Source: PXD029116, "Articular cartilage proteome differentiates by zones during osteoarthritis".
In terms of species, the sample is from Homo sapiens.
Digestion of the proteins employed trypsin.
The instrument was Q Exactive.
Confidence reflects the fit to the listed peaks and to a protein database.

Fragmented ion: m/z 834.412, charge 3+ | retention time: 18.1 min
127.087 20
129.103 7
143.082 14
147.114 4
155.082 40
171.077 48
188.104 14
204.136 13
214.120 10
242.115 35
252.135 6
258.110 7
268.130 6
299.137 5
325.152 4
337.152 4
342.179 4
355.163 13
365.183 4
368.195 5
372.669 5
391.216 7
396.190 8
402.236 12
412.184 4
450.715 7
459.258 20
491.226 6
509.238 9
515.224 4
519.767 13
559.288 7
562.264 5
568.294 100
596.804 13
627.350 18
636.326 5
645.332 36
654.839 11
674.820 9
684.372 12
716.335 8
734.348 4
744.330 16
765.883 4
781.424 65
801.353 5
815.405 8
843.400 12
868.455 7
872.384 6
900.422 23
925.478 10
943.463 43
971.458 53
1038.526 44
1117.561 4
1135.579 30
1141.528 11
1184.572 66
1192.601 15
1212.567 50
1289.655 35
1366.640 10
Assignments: 147.114: y1 | 204.136: y2 | 402.236: y4 | 459.258: y5 | 627.350: y7 | 684.372: y8 | 781.424: y9 | 391.216: y9(2+) | 868.455: y10 | 925.478: y11 | 1038.526: y12 | 519.767: y12(2+) | 1135.579: y13 | 568.294: y13(2+) | 1192.601: y14 | 596.804: y14(2+) | 1289.655: y15 | 645.332: y15(2+) | 765.883: y18(2+) | 515.224: b5 | 337.152: b7(2+) | 744.330: b8 | 372.669: b8(2+) | 843.400: b9 | 900.422: b10 | 450.715: b10(2+) | 971.458: b11 | 1141.528: b13 | 1212.567: b14 | 1366.640: b16 | 129.103: y1-H2O | 1117.561: y13-H2O | 559.288: y13-H2O(2+) | 636.326: y15-H2O(2+) | 562.264: b13-H2O(2+) | 674.820: b16-H2O(2+) | 716.335: a8 | 815.405: a9 | 943.463: a11 | 1184.572: a14 | 127.087: int. PG-CO | 143.082: int. P[+15.9949]G-CO | 155.082: int. PG | 171.077: int. P[+15.9949]G | 242.115: int. GAP[+15.9949] | 252.135: int. PGP | 258.110: int. P[+15.9949]GS | 268.130: int. GPP[+15.9949] | 299.137: int. GAP[+15.9949]G | 325.152: int. GPP[+15.9949]G | 355.163: int. PP[+15.9949]GS | 365.183: int. PGPP[+15.9949] | 396.190: int. P[+15.9949]GAPG | 412.184: int. P[+15.9949]GSPG | 509.238: int. PGPP[+15.9949]GS
Sequences that fit:
1) GDRGETGAVGAP[+15.9949]GAPGPP[+15.9949]GSPGPAGPTGK 75%
2) another sequence or form 25%